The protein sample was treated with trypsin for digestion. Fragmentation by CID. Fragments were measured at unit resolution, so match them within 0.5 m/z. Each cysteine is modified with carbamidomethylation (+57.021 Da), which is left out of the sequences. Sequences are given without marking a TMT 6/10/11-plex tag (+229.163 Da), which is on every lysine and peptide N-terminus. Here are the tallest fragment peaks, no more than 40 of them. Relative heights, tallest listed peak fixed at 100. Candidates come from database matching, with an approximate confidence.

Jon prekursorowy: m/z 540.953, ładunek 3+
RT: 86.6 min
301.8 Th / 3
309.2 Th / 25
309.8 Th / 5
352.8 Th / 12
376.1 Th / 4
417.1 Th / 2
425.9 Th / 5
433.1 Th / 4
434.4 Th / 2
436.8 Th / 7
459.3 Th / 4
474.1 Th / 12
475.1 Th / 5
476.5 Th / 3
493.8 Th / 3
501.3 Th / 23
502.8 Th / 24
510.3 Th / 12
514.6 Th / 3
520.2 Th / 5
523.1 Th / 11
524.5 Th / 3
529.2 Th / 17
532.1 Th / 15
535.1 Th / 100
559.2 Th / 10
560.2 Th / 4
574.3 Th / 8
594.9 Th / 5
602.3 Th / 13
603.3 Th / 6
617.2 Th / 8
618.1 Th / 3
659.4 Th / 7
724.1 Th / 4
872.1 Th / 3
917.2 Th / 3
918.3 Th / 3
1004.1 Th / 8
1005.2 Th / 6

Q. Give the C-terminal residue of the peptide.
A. Arginine, symbol R.

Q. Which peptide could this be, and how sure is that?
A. SLEPDTFQGLER (confidence 99%)

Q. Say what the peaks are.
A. 417.1 y3 | 436.8 b6^2 | 474.1 y4 | 475.1 y4+i | 501.3 b7-18^2 | 510.3 b7^2 | 523.1 y9-17^2 or y9-18^2 | 532.1 y9^2 | 535.1 parent-18^3 | 559.2 b3 | 560.2 b3+i | 574.3 b8^2 | 602.3 y5 | 603.3 y5+i | 659.4 b10^2

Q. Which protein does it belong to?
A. Reticulon-4 receptor-like 2 (Rtn4rl2, Q7M6Z0), residues 121 to 132.

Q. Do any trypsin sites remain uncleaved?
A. No, none.

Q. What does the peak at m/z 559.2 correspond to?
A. Peak at m/z 559.2, assigned b3: the first 3 residues (SLE), charge 1+.

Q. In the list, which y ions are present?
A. y3, y4, y5 and y9.